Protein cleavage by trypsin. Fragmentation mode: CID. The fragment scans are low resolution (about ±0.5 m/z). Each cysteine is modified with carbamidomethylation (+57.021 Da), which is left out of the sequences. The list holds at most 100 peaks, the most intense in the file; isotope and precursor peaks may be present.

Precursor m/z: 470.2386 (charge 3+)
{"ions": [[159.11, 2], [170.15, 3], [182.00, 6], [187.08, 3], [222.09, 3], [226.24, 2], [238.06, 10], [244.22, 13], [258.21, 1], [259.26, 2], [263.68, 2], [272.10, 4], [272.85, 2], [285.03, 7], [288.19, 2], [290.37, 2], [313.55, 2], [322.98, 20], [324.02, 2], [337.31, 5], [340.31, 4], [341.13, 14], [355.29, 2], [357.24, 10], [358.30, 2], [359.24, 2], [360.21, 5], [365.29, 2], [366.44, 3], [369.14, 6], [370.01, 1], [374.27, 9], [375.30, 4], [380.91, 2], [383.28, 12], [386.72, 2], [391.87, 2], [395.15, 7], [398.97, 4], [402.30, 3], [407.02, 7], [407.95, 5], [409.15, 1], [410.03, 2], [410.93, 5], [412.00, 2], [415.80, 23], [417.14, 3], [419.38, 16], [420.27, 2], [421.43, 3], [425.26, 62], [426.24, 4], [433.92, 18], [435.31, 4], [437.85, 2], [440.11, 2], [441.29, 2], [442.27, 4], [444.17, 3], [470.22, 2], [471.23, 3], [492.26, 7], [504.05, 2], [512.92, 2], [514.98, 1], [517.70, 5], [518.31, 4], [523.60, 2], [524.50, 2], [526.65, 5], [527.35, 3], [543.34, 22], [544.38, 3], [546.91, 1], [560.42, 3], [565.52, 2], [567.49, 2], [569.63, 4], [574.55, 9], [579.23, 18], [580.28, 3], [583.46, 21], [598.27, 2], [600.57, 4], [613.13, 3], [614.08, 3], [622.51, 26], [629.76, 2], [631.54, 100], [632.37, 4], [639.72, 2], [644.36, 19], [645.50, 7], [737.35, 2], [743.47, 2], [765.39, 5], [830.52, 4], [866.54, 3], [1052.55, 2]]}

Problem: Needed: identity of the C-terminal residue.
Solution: Lysine, K.

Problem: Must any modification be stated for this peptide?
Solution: No modification to report.

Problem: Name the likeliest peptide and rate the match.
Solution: RYDGSWTWLPK
Probability: 99%
Alternatives: none close

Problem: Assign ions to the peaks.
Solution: 159.11: Imm-W; 244.22: y2; 322.98: y5(2+); 357.24: y3; 358.30: y3 iso1; 374.27: b6-18(2+); 383.28: b6(2+); 415.80: y6(2+); 433.92: b7(2+); 435.31: b3; 492.26: b4; 543.34: y4; 544.38: y4 iso1; 574.55: b9-18(2+); 579.23: b5; 580.28: b5 iso1; 583.46: b9(2+); 631.54: b10(2+); 644.36: y5; 645.50: y5 iso1; 765.39: b6; 830.52: y6

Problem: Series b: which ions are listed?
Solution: b3, b4, b5, b6, b7, b9 and b10.

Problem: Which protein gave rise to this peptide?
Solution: Transmembrane protein 240 (Tmem240, B2RWJ3, Mus musculus), residues 123 to 133; the same sequence is also encoded elsewhere (other genes: 2).

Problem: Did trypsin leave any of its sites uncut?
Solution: 1; cleavage was missed after R1.